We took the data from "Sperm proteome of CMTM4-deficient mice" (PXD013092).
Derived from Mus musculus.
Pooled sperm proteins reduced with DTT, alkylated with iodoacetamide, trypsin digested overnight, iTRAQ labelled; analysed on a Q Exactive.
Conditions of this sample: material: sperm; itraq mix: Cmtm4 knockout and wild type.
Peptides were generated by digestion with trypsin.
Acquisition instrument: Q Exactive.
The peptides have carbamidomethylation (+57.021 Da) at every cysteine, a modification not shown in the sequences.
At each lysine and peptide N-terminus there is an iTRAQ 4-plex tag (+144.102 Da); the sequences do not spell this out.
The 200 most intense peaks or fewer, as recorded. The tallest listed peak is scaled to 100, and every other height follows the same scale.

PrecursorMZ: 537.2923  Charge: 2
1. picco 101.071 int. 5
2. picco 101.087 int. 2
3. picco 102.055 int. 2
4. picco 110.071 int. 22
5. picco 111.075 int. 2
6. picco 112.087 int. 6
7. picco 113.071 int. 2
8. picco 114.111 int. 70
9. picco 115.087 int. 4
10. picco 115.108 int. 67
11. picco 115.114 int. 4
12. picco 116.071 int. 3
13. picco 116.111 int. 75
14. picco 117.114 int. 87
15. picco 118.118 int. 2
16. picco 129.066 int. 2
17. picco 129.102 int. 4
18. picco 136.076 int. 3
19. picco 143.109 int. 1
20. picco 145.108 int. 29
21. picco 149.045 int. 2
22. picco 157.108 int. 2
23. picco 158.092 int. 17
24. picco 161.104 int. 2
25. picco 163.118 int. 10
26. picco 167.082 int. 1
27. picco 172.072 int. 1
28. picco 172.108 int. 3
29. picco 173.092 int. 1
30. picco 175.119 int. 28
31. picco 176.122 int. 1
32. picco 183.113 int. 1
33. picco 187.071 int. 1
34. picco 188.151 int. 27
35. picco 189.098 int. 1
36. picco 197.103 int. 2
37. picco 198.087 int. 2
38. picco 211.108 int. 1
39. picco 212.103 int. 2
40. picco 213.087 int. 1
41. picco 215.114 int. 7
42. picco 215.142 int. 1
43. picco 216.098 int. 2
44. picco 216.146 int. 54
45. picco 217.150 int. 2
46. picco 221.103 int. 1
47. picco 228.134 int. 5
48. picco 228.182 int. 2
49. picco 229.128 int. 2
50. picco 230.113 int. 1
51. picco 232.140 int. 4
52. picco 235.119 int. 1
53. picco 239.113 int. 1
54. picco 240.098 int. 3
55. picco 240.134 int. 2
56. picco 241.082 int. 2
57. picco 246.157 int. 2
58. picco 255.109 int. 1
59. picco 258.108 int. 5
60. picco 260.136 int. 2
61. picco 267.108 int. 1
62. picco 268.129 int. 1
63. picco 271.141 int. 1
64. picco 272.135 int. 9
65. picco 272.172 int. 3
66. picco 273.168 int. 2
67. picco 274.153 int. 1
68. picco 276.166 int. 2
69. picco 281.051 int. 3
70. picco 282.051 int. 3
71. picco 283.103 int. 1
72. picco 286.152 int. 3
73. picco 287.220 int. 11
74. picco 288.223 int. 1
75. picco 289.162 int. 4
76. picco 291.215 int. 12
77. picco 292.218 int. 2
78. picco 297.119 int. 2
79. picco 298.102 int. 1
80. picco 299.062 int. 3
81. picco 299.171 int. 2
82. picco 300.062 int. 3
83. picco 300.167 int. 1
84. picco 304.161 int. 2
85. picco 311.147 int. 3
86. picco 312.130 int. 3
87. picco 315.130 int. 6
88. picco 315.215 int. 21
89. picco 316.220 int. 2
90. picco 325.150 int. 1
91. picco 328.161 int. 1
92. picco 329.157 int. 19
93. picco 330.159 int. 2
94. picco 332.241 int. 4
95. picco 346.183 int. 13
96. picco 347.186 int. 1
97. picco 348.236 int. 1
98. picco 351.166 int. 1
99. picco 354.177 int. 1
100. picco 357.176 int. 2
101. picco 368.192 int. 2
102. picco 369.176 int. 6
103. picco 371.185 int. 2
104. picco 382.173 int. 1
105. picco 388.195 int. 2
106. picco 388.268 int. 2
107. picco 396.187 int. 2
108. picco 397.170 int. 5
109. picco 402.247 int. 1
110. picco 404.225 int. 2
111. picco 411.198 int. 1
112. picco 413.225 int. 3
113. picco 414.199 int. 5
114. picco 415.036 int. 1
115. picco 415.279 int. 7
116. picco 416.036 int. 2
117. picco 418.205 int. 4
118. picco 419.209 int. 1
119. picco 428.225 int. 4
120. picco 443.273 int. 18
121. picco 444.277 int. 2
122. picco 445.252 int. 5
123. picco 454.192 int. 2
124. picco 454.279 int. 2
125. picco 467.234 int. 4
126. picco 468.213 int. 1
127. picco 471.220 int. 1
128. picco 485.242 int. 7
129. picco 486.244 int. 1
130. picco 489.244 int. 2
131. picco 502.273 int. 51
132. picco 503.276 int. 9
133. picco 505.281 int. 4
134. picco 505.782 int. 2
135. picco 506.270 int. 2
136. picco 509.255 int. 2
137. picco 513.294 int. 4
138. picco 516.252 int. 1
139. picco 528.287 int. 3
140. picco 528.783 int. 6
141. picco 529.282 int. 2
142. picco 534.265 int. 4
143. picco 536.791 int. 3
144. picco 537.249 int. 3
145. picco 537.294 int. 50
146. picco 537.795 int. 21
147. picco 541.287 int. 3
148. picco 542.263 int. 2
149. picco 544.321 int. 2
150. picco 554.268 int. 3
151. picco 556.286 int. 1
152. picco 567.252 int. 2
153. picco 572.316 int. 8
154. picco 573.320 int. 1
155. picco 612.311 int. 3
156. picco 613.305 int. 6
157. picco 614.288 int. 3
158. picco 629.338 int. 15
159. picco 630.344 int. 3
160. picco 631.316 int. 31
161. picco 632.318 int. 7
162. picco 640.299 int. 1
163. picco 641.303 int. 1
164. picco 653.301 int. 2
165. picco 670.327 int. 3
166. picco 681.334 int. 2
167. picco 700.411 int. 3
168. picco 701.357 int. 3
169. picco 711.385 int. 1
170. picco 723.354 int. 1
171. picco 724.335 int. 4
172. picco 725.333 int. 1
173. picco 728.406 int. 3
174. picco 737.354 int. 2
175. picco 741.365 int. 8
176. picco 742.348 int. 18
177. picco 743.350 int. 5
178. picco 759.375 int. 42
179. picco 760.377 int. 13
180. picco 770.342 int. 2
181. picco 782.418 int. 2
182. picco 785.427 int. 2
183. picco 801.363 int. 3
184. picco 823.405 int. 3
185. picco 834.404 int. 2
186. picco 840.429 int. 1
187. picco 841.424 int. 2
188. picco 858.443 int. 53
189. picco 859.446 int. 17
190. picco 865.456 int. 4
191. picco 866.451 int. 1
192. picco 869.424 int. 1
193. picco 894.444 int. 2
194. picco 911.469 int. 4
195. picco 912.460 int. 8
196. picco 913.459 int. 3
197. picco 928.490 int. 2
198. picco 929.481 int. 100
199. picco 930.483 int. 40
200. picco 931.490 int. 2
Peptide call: AVQEGVGGGR
Reliability: 0.99
Backbone bonds with an ion: 9 of 9; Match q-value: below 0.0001; Stretches of unproven order: none
Fragment annotation: 101.071 Imm-Q, 102.055 Imm-E, 112.087 Imm-R-NH3, 114.111 reporter, 115.108 reporter, 115.114 reporter, 116.111 reporter, 117.114 reporter, 118.118 reporter M+1, 145.108 whole tag, 157.108 y1-H2O, 158.092 y1-NH3, 172.072 internal GGG, 175.119 y1, 176.122 y1 M+1, 187.071 internal EG, 188.151 a1, 215.114 y2-NH3, 216.146 b1, 217.150 b1 M+1, 228.134 internal VQ, 230.113 internal QE-CO, 232.140 y2, 240.098 internal QE-H2O, 258.108 internal QE, 271.141 internal GVGG, 272.135 y3-NH3, 287.220 a2, 288.223 a2 M+1, 289.162 y3, 297.119 internal QEG-H2O, 315.130 internal QEG, 315.215 b2, 316.220 b2 M+1, 329.157 y4-NH3, 330.159 y4-NH3 M+1, 346.183 y4, 347.186 y4 M+1, 357.176 internal VQE, 371.185 y8-H2O^2, 414.199 internal VQEG, 415.279 a3, 428.225 y5-NH3, 443.273 b3, 444.277 b3 M+1, 445.252 y5, 485.242 y6-NH3, 486.244 y6-NH3 M+1, 502.273 y6, 503.276 y6 M+1, 528.287 p-H2O^2, 528.783 p-NH3^2, 529.282 p-NH3^2 M+1, 537.294 p^2, 537.795 p^2 M+1, 544.321 a4, 572.316 b4, 573.320 b4 M+1, 612.311 b5-NH3, 613.305 y7-H2O, 614.288 y7-NH3, 629.338 b5, 630.344 b5 M+1, 631.316 y7, 632.318 y7 M+1, 700.411 a6, 711.385 b6-NH3, 728.406 b6, 741.365 y8-H2O, 742.348 y8-NH3, 743.350 y8-NH3 M+1, 759.375 y8, 760.377 y8 M+1, 785.427 b7, 840.429 y9-H2O, 841.424 y9-NH3, 858.443 y9, 859.446 y9 M+1